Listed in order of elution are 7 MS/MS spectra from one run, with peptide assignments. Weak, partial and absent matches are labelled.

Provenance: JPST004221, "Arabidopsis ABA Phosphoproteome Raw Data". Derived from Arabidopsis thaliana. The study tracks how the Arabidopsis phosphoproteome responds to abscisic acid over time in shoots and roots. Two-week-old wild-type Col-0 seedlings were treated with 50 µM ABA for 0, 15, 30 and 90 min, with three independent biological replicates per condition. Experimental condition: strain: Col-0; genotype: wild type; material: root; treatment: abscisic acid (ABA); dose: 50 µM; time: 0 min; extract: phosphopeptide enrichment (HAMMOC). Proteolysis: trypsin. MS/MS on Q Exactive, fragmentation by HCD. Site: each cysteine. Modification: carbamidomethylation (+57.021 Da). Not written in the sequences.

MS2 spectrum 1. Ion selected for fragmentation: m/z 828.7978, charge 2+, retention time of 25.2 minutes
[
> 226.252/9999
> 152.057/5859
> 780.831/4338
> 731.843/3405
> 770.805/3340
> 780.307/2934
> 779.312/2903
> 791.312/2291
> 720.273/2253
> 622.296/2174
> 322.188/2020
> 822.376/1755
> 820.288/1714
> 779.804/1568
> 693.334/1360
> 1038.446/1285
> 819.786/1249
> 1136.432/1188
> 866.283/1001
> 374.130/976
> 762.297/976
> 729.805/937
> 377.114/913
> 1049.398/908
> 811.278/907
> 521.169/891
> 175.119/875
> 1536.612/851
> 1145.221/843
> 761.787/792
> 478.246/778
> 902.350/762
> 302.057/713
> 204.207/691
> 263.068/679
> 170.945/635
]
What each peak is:
m/z 175.119: y1
m/z 322.188: y2
m/z 374.130: b4
m/z 377.114: internal NDM[Oxidation]
m/z 478.246: y4-H3PO4
m/z 521.169: b5
m/z 622.296: y6-H3PO4
m/z 693.334: y7-H3PO4
m/z 720.273: y6
m/z 779.804: parent-H3PO4^2
m/z 780.307: parent-H3PO4^2+i
m/z 791.312: y7
m/z 819.786: parent-H2O^2
m/z 820.288: parent-NH3^2
m/z 822.376: y8-H3PO4
m/z 866.283: b8
m/z 902.350: y8-H2O
m/z 1038.446: y10-H3PO4
m/z 1049.398: y9
m/z 1136.432: y10
Assignment: GSNDM[Oxidation]SEEAGSSS[Phospho]FR (confidence 0.60); else GSNDM[Oxidation]SEEAGSS[Phospho]SFR (confidence 0.30); else GSNDM[Oxidation]SEEAGS[Phospho]SSFR (confidence 0.05)

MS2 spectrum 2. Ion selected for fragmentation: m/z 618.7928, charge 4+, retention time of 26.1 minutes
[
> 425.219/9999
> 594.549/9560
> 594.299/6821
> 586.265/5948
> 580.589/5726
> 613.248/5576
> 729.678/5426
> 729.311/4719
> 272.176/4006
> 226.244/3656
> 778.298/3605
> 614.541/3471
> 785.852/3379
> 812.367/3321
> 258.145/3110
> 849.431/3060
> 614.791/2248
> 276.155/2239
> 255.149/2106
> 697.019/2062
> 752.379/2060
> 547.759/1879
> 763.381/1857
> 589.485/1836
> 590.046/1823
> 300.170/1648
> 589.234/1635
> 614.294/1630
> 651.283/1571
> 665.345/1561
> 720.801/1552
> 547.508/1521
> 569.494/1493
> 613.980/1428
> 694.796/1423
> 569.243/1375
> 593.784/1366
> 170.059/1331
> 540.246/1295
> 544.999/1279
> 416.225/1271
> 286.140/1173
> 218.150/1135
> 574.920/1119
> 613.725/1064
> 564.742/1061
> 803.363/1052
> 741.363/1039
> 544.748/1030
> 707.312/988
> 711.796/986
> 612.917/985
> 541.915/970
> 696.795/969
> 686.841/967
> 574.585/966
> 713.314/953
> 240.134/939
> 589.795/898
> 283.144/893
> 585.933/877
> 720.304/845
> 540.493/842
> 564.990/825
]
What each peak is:
m/z 218.150: y2
m/z 258.145: a3
m/z 286.140: b3
m/z 425.219: y9^2
m/z 541.915: b14^3
m/z 547.508: y20^4
m/z 547.759: y20^4+i
m/z 594.299: parent-H3PO4^4
m/z 594.549: parent-H3PO4^4+i
m/z 614.294: parent-H2O^4
m/z 614.541: parent-NH3^4
m/z 614.791: parent-NH3^4+i
m/z 665.345: y7
m/z 686.841: y14^2
m/z 729.678: y20^3
m/z 752.379: y8
m/z 763.381: b14-H3PO4^2
m/z 803.363: b14-H2O^2
m/z 812.367: b14^2
m/z 849.431: y9
Assignment: [Acetyl]-SGVPKRS[Phospho]HEEGVTHPSSSSSVAK (confidence 0.85)

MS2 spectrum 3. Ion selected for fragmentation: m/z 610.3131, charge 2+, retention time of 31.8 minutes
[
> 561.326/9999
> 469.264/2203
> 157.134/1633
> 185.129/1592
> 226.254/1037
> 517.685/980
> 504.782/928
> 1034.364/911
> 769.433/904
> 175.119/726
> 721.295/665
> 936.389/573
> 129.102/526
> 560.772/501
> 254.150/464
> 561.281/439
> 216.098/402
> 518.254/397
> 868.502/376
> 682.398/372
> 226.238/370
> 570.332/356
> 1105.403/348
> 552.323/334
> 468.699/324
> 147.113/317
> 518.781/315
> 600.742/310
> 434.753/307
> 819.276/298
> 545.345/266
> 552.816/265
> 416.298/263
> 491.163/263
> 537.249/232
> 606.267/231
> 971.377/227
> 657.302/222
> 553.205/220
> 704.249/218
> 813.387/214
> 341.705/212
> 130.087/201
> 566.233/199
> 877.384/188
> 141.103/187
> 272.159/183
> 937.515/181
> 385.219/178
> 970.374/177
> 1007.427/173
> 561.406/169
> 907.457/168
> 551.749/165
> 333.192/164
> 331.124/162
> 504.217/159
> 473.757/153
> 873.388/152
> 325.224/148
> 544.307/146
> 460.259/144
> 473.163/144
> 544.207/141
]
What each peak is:
m/z 157.134: a2
m/z 175.119: y1
m/z 185.129: b2
m/z 254.150: b3-H3PO4
m/z 333.192: y5-NH3^2
m/z 341.705: y5^2
m/z 385.219: y6^2
m/z 416.298: y3
m/z 434.753: y7^2
m/z 469.264: y8-H3PO4^2
m/z 491.163: internal S[Phospho]VSH
m/z 504.782: y9-H3PO4^2
m/z 518.254: y8^2
m/z 545.345: y4
m/z 561.326: parent-H3PO4^2
m/z 682.398: y5
m/z 769.433: y6
m/z 868.502: y7
m/z 937.515: y8-H3PO4
Assignment: LAS[Phospho]VSHELKR (confidence 0.99)

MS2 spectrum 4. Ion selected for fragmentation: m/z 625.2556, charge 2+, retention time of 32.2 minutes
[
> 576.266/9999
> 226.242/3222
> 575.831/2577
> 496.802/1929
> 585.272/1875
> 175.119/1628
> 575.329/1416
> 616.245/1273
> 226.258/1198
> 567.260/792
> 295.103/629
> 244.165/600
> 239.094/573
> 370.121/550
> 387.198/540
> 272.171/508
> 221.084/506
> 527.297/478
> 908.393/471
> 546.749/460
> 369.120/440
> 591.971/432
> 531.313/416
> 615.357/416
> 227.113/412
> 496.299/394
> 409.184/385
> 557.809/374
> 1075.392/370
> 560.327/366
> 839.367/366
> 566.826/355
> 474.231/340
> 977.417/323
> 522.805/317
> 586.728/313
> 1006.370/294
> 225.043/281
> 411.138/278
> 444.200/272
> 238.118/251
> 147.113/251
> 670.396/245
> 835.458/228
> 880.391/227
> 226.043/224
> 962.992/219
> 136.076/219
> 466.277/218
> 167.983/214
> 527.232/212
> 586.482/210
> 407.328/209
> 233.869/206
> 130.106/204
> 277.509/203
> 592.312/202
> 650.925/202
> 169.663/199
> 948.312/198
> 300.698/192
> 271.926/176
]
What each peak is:
m/z 175.119: y1
m/z 227.113: b2-NH3
m/z 387.198: y3
m/z 411.138: b3
m/z 444.200: b4-H3PO4
m/z 474.231: y4
m/z 576.266: parent-H3PO4^2
m/z 616.245: parent-H2O^2
m/z 839.367: y7
m/z 908.393: y8-H3PO4
m/z 977.417: b9-H3PO4
m/z 1006.370: y8
m/z 1075.392: b9
Assignment: SRS[Phospho]MSFSPDR (confidence 0.95)

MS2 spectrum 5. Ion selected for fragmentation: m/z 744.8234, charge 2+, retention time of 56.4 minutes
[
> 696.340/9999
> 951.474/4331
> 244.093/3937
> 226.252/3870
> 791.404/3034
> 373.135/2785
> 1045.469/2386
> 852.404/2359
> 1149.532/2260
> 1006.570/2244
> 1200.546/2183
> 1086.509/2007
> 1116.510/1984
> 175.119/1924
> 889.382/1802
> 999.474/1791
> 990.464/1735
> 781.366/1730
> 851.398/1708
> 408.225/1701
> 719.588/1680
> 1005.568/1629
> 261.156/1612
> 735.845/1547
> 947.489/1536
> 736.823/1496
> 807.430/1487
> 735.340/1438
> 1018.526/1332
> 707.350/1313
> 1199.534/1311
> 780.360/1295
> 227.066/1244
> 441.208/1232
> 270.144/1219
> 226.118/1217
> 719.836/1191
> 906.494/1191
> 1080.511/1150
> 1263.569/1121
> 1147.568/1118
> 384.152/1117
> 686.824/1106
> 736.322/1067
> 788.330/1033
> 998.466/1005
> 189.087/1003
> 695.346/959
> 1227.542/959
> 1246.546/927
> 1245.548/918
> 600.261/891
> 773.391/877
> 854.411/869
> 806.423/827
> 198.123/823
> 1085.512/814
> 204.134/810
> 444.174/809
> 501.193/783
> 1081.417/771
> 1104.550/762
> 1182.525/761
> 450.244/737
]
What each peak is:
m/z 227.066: b2-NH3
m/z 244.093: b2
m/z 261.156: y2
m/z 373.135: b3
m/z 408.225: y3
m/z 444.174: b4
m/z 501.193: b5
m/z 600.261: b6
m/z 788.330: y6
m/z 791.404: y7-H3PO4
m/z 889.382: y7
m/z 947.489: y9-H3PO4
m/z 1018.526: y10-H3PO4
m/z 1045.469: y9
m/z 1081.417: b10
m/z 1116.510: y10
m/z 1147.568: y11-H3PO4
m/z 1227.542: y11-H2O
m/z 1245.548: y11
m/z 1246.546: y11+i
Assignment: DQEAGVTS[Phospho]NVFNK (confidence 0.90); else DQEAGVT[Phospho]SNVFNK (confidence 0.10)

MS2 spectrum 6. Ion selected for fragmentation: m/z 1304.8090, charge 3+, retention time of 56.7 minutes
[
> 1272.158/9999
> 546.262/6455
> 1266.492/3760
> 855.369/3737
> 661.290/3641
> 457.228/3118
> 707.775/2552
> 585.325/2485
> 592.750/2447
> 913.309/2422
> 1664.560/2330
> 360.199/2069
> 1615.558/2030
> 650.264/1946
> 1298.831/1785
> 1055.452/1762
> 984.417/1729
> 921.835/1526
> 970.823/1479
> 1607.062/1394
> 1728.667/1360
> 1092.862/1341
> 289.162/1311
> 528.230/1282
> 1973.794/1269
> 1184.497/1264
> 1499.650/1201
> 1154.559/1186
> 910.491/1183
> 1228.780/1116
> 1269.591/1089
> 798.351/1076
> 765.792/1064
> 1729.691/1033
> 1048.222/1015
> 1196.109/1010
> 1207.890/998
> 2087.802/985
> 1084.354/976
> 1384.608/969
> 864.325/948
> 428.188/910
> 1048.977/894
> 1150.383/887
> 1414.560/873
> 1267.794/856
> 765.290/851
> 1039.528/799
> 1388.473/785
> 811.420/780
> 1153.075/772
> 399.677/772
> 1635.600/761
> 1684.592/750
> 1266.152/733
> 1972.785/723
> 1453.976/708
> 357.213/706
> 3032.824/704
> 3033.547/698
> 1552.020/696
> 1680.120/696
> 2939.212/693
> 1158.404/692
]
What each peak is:
m/z 289.162: y3
m/z 357.213: internal LDK
m/z 360.199: y4
m/z 399.677: y8^2
m/z 428.188: y9^2
m/z 457.228: b4
m/z 528.230: y11^2
m/z 546.262: y6
m/z 585.325: b5
m/z 592.750: y12^2
m/z 650.264: y13^2
m/z 661.290: y7
m/z 707.775: y14^2
m/z 765.290: y15^2
m/z 765.792: y15^2+i
m/z 798.351: y8
m/z 811.420: b7
m/z 855.369: y9
m/z 864.325: y17-H3PO4^2
m/z 910.491: b8
m/z 913.309: y17^2
m/z 921.835: y18-H3PO4^2
m/z 970.823: y18^2
m/z 984.417: y10
m/z 1039.528: b9
m/z 1055.452: y11
m/z 1084.354: y20-NH3^2
m/z 1092.862: y20^2
m/z 1150.383: y21^2
m/z 1154.559: b10
m/z 1158.404: y22-H3PO4^2
m/z 1184.497: y12
m/z 1228.780: y33^3
m/z 1269.591: b11
m/z 1272.158: parent-H3PO4^3
m/z 1384.608: b12
m/z 1388.473: y26-H3PO4^2
m/z 1414.560: y14
m/z 1499.650: b13
m/z 1615.558: y30-H3PO4^2
m/z 1664.560: y30^2
m/z 1972.785: b17
m/z 1973.794: b17+i
m/z 2087.802: b18
Assignment: IDLDKPEVEDDDDNDEDDS[Phospho]EDDDEAEGHDGEAGGR (confidence 0.99)

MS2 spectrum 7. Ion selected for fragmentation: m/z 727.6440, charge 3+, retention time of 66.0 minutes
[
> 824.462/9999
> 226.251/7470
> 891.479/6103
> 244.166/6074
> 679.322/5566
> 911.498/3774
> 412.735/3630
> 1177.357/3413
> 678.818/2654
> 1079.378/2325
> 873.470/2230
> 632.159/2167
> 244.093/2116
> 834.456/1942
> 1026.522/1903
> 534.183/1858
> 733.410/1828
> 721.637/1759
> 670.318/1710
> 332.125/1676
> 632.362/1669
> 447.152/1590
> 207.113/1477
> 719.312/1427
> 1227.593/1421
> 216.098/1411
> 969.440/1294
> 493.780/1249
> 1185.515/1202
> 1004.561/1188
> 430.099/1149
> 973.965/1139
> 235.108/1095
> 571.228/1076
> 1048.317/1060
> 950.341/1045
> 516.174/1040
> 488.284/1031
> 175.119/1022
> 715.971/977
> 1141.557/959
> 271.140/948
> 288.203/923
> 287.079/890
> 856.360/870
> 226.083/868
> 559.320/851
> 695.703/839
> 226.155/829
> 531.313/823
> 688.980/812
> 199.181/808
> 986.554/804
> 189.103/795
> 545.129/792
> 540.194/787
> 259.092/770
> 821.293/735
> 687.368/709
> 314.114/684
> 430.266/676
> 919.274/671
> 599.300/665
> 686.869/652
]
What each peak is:
m/z 216.098: a2
m/z 226.083: b2-H2O
m/z 226.155: y2-H2O
m/z 244.093: b2
m/z 244.166: y2
m/z 430.266: y4
m/z 493.780: y10-H2O^2
m/z 531.313: y5
m/z 632.362: y6
m/z 721.637: parent-H2O^3
m/z 733.410: y7
m/z 821.293: b7-H3PO4
m/z 834.456: y8
m/z 873.470: y9-H2O
m/z 891.479: y9
m/z 919.274: b7
m/z 950.341: b8-H3PO4
m/z 986.554: y10-H2O
m/z 1004.561: y10
m/z 1048.317: b8
m/z 1079.378: b9-H3PO4
m/z 1177.357: b9
Assignment: NESYS[Phospho]EEEELGTTTTSVPK (confidence 0.60); else NES[Phospho]YSEEEELGTTTTSVPK (confidence 0.40)